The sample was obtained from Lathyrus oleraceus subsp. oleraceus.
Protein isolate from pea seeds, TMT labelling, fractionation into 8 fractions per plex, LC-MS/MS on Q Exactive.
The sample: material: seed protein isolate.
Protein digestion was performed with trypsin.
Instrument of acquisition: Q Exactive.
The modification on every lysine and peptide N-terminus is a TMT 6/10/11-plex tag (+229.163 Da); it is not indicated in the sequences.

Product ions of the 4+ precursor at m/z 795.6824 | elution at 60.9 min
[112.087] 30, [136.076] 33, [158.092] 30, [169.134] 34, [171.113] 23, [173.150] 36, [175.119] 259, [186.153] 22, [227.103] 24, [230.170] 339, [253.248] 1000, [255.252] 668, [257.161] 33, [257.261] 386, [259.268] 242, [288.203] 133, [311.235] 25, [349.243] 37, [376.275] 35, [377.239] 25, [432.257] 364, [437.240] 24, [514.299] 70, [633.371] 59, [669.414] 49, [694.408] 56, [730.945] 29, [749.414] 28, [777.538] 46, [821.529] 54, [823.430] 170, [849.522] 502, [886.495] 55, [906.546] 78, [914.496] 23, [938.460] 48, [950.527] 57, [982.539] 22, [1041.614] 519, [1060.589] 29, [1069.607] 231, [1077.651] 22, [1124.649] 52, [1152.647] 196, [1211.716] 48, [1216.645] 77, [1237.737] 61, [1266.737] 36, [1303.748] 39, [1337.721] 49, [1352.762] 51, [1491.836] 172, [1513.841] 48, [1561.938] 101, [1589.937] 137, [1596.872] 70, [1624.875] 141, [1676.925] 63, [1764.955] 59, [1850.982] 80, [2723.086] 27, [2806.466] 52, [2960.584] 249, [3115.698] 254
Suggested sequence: FKDGYM(ox)ISSGQPVKDYIDSAVR (very high, 99%)
Elemental formula: C134[13C]12H230N31[15N]3O42S
Monoisotopic mass: 3178.6941 Da
Intensity explained: 45%
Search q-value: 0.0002
Precursor neutral mass: 3178.700 Da
Interpreted peaks: 112.087 [imm(R-NH3)]; 136.076 [imm(Y)]; 158.092 [y1-NH3]; 175.119 [y1]; 230.170 [cleaved tag]; 257.161 [y2-NH3]; 349.243 [a1]; 377.239 [b1]; 432.257 [y4]; 669.414 [int. PVKD]; 821.529 [a3]; 823.430 [y7]; 849.522 [b3]; 906.546 [b4]; 938.460 [y8]; 982.539 [y16^2+]; 1041.614 [a5]; 1069.607 [b5]; 1152.647 [b6-CH4SO]; 1216.645 [b6]; 1352.762 [b8-CH4SO]; 1491.836 [y11]; 1624.875 [b11-CH4SO]; 1676.925 [y13]; 1850.982 [y15]